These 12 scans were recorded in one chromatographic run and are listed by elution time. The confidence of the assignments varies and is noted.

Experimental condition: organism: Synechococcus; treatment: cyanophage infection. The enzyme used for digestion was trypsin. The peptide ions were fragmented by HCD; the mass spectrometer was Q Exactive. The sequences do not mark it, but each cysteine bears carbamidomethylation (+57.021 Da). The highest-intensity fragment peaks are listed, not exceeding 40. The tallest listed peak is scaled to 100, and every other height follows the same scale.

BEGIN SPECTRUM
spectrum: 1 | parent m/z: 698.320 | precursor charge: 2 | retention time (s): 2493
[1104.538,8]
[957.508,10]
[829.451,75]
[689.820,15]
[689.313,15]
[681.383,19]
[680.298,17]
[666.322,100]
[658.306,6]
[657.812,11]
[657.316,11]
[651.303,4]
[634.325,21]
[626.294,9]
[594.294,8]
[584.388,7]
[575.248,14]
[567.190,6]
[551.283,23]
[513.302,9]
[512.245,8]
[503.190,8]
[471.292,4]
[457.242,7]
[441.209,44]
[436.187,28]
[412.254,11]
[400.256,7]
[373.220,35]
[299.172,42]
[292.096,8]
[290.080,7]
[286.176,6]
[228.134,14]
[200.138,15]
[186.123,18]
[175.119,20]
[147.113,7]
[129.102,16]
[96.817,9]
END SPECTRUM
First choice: GSM(+15.99)M(+15.99)QPSSGKPTR
Conf.: 99%
Order not shown by the fragments: G1-S2, P6-K10, P11-T12
Fragment matches: 175.119 y1 | 373.220 y3 | 829.451 y8 | 957.508 y9 | 1104.538 y10 | 626.294 y11++ | 292.096 b3 | 567.190 b5 | 594.294 y11-CH4SO++ | 503.190 b5-CH4SO | 666.322 precursor-CH4SO++ | 689.313 precursor-H2O++ | 457.242 internal-PSSGK | 689.820 precursor-H2O++ isotope

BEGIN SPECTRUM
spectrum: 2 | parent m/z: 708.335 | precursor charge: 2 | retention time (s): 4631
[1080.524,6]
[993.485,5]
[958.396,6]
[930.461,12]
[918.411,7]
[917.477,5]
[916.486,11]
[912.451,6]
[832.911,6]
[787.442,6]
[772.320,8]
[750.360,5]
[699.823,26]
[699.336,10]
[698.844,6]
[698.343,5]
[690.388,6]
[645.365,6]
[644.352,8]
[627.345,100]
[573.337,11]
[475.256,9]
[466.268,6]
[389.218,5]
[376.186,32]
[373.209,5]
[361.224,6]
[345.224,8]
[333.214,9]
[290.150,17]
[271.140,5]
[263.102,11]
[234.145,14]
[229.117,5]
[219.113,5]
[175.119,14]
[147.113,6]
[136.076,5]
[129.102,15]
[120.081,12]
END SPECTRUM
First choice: RNEENEWPVSR
Conf.: 90%
Order not shown by the fragments: R1-E6, V9-S10
Fragment matches: 175.119 y1 | 361.224 y3 | 644.352 y5 | 772.320 b6 | 958.396 b7 | 699.336 precursor-H2O++ | 699.823 precursor-NH3++

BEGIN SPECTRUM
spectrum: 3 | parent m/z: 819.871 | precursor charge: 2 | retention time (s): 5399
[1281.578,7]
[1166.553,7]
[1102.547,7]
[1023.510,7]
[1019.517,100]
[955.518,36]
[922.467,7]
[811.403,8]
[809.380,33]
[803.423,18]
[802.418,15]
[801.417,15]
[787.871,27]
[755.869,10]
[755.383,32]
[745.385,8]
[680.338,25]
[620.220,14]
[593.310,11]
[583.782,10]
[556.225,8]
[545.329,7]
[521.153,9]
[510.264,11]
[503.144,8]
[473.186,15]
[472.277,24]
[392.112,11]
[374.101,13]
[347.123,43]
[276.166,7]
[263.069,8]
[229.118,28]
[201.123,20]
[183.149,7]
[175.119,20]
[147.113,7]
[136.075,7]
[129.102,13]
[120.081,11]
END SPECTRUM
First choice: VEEDM(+15.99)PIESGM(+15.99)LTR
Conf.: 99%
Order not shown by the fragments: V1-E2, G10-L12
Fragment matches: 175.119 y1 | 276.166 y2 | 593.310 y5 | 680.338 y6 | 809.380 y7 | 922.467 y8 | 1019.517 y9 | 510.264 y9++ | 1166.553 y10 | 583.782 y10++ | 1281.578 y11 | 229.118 b2 | 473.186 b4 | 620.220 b5 | 745.385 y7-CH4SO | 955.518 y9-CH4SO | 1102.547 y10-CH4SO | 556.225 b5-CH4SO | 201.123 a2 | 787.871 precursor-CH4SO++ | 263.069 internal-DM(+15.99) | 374.101 internal-EDM(+15.99)-H2O | 392.112 internal-EDM(+15.99) | 521.153 internal-EEDM(+15.99)

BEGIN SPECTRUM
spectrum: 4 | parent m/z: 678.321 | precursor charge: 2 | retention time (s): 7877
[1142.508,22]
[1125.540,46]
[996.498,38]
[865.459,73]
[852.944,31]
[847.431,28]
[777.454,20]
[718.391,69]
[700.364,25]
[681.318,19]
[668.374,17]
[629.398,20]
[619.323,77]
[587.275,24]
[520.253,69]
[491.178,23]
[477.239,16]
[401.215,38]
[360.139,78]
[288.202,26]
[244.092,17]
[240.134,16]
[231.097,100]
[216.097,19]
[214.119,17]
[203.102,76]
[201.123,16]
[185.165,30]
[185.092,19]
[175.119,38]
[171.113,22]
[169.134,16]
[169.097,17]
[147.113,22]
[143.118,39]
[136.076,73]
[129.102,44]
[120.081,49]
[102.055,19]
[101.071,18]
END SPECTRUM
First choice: no confident match

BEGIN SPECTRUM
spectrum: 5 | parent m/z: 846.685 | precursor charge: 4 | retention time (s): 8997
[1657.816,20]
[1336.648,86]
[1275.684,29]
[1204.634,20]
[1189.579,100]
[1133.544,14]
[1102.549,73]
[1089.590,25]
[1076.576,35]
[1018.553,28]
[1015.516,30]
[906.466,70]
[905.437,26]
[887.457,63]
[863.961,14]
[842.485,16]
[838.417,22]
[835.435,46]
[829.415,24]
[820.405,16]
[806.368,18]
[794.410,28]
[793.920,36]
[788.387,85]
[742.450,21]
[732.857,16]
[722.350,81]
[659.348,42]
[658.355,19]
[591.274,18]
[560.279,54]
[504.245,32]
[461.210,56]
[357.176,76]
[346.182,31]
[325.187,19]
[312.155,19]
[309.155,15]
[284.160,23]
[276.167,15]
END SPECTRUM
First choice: SAASGSAGGGSVAKPVSNTAPAASPVQGIALGM(+15.99)IETR
Conf.: 60%
Fragment matches: 276.167 y2 | 722.350 y6 | 835.435 y7 | 906.466 y8 | 1076.576 y10 | 1204.634 y11 | 863.961 y17++ | 1657.816 b20 | 829.415 b20++ | 658.355 y6-CH4SO | 820.405 b20-H2O++ | 284.160 internal-PVS | 325.187 internal-PVQ
Another precursor seems to contribute: DLQFSSQVEVVDGNR [z=2] - 346.182 y3 | 357.176 b3 | 461.210 y4 | 504.245 b4 | 560.279 y5 | 591.274 b5 | 659.348 y6 | 788.387 y7 | 806.368 b7 | 887.457 y8 | 905.437 b8 | 1015.516 y9 | 1102.549 y10 | 1133.544 b10 | 1189.579 y11 | 1336.648 y12

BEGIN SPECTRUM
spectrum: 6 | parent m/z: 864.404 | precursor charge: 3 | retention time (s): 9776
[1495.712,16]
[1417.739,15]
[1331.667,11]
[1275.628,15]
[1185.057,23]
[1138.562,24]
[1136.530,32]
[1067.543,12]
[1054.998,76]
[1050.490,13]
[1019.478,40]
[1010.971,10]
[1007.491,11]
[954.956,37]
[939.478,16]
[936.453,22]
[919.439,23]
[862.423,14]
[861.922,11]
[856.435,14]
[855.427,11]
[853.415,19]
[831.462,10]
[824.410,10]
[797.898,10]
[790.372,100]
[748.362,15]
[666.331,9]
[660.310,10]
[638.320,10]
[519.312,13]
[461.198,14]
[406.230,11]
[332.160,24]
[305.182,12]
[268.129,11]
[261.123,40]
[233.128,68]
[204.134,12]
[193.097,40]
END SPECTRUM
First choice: not identified
Part of the spectrum fits: GYPYAEADQVGYHAQSAFDLTTGK [z=3] - 204.134 y2 | 305.182 y3 | 406.230 y4 | 519.312 y5 | 939.478 y9 | 1067.543 y10 | 1275.628 y12 | 1495.712 y14

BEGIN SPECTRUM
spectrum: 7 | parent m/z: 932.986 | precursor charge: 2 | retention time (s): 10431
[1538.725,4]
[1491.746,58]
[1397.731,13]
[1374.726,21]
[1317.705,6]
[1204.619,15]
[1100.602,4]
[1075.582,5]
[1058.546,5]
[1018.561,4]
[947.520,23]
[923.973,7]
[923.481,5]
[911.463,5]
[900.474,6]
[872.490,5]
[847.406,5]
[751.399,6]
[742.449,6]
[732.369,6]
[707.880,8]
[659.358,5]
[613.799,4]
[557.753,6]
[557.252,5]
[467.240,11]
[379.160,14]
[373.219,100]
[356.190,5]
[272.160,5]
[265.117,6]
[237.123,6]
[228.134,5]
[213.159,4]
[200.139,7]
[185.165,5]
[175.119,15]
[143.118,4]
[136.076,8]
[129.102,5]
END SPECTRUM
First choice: no peptide assigned

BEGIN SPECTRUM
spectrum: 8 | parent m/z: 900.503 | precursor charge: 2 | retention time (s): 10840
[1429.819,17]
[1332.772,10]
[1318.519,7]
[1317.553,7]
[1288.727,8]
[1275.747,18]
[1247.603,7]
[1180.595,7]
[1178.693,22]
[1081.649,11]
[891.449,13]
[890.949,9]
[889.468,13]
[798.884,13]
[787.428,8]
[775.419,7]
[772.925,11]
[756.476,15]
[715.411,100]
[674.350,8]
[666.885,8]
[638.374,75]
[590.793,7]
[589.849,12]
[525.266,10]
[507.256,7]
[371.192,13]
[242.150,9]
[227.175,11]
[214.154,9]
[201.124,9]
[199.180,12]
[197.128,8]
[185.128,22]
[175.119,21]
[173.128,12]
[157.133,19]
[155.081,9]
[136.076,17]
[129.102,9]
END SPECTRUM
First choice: ALADPGPPPLDGAGLVALR
Conf.: 99%
Order not shown by the fragments: A1-L2, P8-D11, G12-L18
Fragment matches: 175.119 y1 | 756.476 y8 | 1178.693 y12 | 589.849 y12++ | 1275.747 y13 | 638.374 y13++ | 1332.772 y14 | 666.885 y14++ | 1429.819 y15 | 715.411 y15++ | 772.925 y16++ | 185.128 b2 | 371.192 b4 | 525.266 b6 | 507.256 b6-H2O | 157.133 a2 | 155.081 internal-PG | 242.150 internal-AGL

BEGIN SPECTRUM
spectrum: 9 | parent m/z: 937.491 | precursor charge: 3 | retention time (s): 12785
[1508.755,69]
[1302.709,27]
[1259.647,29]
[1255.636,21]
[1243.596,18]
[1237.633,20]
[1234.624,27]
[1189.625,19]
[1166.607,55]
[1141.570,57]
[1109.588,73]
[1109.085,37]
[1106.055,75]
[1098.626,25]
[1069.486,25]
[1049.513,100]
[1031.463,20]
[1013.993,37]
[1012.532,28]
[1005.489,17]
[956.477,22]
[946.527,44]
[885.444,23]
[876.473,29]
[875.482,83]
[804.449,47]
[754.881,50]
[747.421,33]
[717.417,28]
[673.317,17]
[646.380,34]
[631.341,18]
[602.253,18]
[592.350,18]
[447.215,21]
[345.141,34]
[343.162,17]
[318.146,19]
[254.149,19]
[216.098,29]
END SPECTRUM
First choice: LSAPIAGIVYGM(+15.99)IPSSAGYAASAGETLVK
Conf.: 90%
Order not shown by the fragments: L1-M12, P14-S16, G24-K29
Fragment matches: 646.380 y6 | 717.417 y7 | 804.449 y8 | 875.482 y9 | 946.527 y10 | 1109.588 y11 | 1166.607 y12 | 1237.633 y13 | 1508.755 y16 | 754.881 y16++ | 1189.625 b12 | 1302.709 b13 | 254.149 b3-H2O | 592.350 b7-H2O | 216.098 internal-SAG | 318.146 internal-GM(+15.99)I | 343.162 internal-PSSA | 345.141 internal-SAGE

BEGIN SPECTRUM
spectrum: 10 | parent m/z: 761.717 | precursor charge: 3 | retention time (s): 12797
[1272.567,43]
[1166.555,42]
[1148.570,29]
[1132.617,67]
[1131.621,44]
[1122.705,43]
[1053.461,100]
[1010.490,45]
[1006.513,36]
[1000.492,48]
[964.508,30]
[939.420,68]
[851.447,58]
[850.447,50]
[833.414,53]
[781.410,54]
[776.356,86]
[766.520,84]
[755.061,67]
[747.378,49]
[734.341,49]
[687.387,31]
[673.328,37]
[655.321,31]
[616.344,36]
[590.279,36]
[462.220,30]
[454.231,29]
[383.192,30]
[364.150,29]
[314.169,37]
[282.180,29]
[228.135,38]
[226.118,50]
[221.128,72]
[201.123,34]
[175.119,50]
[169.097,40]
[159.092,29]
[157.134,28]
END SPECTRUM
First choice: unidentified

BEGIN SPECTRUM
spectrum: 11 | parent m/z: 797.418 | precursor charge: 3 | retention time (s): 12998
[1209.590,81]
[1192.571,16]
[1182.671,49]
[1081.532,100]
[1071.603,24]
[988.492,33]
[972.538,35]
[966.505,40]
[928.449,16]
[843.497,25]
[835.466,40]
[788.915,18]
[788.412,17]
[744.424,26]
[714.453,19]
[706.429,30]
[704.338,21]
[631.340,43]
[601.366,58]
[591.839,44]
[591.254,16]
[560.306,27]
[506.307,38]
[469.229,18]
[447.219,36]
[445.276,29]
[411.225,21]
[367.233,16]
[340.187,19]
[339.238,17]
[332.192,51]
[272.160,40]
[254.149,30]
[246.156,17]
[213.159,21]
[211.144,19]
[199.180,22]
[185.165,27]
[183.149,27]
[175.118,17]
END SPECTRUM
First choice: unknown

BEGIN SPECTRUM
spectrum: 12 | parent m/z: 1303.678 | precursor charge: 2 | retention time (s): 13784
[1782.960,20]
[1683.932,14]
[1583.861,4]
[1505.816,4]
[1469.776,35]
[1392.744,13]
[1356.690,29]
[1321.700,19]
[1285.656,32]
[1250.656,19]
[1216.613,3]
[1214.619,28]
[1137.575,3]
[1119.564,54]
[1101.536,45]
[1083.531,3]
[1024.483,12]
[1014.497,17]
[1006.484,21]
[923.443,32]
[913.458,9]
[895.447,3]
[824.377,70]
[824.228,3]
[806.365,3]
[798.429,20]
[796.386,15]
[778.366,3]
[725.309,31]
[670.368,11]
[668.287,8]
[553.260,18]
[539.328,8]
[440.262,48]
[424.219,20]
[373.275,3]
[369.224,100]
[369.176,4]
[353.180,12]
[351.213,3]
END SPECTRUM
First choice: (-17.03)-QQLAEDGVVTILAAISTDGAMVAPPR
Conf.: 99%
Order not shown by the fragments: Q1-L3, G19-A20, P24-R26
Fragment matches: 369.224 y3 | 440.262 y4 | 539.328 y5 | 670.368 y6 | 798.429 y8 | 913.458 y9 | 1014.497 y10 | 1101.536 y11 | 1214.619 y12 | 1285.656 y13 | 1356.690 y14 | 1469.776 y15 | 1782.960 y18 | 353.180 b3 | 424.219 b4 | 553.260 b5 | 668.287 b6 | 725.309 b7 | 824.377 b8 | 923.443 b9 | 1024.483 b10 | 1137.575 b11 | 1250.656 b12 | 1321.700 b13 | 1392.744 b14 | 1505.816 b15 | 351.213 y3-H2O | 895.447 y9-H2O | 1083.531 y11-H2O | 806.365 b8-H2O | 1006.484 b10-H2O | 1119.564 b11-H2O | 796.386 a8